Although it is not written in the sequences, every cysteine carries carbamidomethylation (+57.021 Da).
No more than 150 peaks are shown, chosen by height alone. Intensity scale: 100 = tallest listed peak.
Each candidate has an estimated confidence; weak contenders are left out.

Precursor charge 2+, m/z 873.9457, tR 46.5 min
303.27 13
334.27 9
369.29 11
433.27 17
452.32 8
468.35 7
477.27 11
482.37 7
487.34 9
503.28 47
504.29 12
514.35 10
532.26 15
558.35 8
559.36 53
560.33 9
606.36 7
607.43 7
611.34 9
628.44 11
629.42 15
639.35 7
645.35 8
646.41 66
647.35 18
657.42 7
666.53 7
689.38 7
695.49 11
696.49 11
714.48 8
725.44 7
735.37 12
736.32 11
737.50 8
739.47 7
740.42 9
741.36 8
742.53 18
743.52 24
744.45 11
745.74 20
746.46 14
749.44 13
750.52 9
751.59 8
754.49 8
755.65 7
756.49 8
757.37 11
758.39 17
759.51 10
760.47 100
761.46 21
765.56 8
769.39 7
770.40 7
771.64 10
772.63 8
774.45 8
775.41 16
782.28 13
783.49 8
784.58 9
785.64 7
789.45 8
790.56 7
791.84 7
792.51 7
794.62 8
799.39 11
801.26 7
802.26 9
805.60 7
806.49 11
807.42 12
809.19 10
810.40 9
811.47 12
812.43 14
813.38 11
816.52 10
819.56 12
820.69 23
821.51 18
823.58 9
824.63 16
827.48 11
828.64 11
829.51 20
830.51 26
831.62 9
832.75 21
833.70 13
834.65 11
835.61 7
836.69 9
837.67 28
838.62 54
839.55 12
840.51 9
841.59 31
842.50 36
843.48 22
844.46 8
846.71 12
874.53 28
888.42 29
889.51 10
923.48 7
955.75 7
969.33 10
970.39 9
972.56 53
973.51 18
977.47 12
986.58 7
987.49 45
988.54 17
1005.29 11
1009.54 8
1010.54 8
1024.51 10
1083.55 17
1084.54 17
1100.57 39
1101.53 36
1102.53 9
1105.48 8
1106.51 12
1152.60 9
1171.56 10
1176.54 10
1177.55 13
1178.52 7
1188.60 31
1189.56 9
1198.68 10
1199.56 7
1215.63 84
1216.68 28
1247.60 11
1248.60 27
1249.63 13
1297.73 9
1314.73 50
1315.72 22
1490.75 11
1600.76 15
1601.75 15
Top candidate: GM(ox)EVVDQIVNSPTTIK
How sure: 0.99
Mods: oxidation on M2; Precursor mass error: -5.8 ppm; Matched intensity: 39%; Cleavages seen: 9 of 15; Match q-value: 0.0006; Source protein: Peptidyl-prolyl cis-trans isomerase (ppiA, Q88EC5); Position in protein: 150-165; Protein's organism: Pseudomonas putida; Measured neutral mass: 1745.877 Da; Residues the ladder does not order: G1-V4, P12-I15
Peak identities:
b(4) 433.27
b(5) 532.26
y(5) 559.36
y(5)+i 560.33
y(6) 646.41
b(7)-18 757.37
b(7)-17 758.39
b(7)-17+i 759.51
y(7) 760.47
y(7)+i 761.46
b(7) 775.41
y(8)-17 842.50
y(8)-17+i 843.48
b(8) 888.42
b(8)+i 889.51
y(9) 972.56
y(9)+i 973.51
b(9) 987.49
b(9)+i 988.54
b(10)-18 1083.55
y(10) 1100.57
b(11)-17 1171.56
b(11) 1188.60
b(11)+i 1189.56
y(11)-17 1198.68
y(11)-17+i 1199.56
y(11) 1215.63
y(11)+i 1216.68
y(12)-17 1297.73
y(12) 1314.73
y(12)+i 1315.72
b(15) 1600.76
b(15)+i 1601.75

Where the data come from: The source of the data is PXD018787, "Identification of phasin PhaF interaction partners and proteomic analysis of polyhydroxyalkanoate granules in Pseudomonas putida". Taxonomy: Pseudomonas putida KT2440. The sample: strain: KT2440; material: PHA granules; medium: M63 nitrogen-limited minimal medium with 15 mM sodium octanoate; time: 24 hours; extract: sucrose gradient granule isolation. The digest was prepared with trypsin. MS2 spectra: CID, acquired on LTQ Orbitrap Velos. Fragment masses are of low resolution, good to about 0.5 m/z.